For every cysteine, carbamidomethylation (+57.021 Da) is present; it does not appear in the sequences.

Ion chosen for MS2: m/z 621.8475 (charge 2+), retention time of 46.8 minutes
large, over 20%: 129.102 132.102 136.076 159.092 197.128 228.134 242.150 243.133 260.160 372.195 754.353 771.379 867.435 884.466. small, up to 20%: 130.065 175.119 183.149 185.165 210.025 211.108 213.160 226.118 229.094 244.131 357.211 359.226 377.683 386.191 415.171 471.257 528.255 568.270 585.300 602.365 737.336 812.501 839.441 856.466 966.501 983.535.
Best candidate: DKINNWIVQL, 99%
Elemental formula: C57H91N15O16
Theoretical neutral mass: 1241.6768 Da
Precursor error: +2.9 ppm
Matched intensity: 75%
Backbone bonds with an ion: 8 of 9
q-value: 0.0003
Neutral mass: 1241.680 Da
Termini: one end was not made by the enzyme
Residues whose order the peaks leave open: D1-K2
Annotated peaks: 132.10 y1; 159.09 immonium W; 185.17 internal IV-CO; 213.16 internal IV; 226.12 b2-H2O; 228.13 internal IN; 229.09 internal NN; 242.15 y2-H2O; 243.13 y2-NH3; 244.13 b2; 260.16 y2; 357.21 b3; 359.23 y3; 377.68 b6-NH3^2; 386.19 b6^2; 415.17 internal NNW; 471.26 b4; 528.26 internal INNW; 568.27 b5-NH3; 585.30 b5; 754.35 b6-NH3; 771.38 b6; 856.47 a7; 867.44 b7-NH3; 884.47 b7; 966.50 b8-NH3; 983.54 b8

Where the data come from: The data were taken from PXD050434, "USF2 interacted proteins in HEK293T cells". The analysed material came from Homo sapiens. Conditions of this sample: strain: HEK293T; material: cells; genotype: overexpression of GFP-USF2; treatment: GFP-Trap pull-down (bait GFP-USF2); extract: GFP-Trap eluate. The enzyme used for digestion was trypsin. The spectra come from Orbitrap Exploris 240, and fragmentation was by HCD.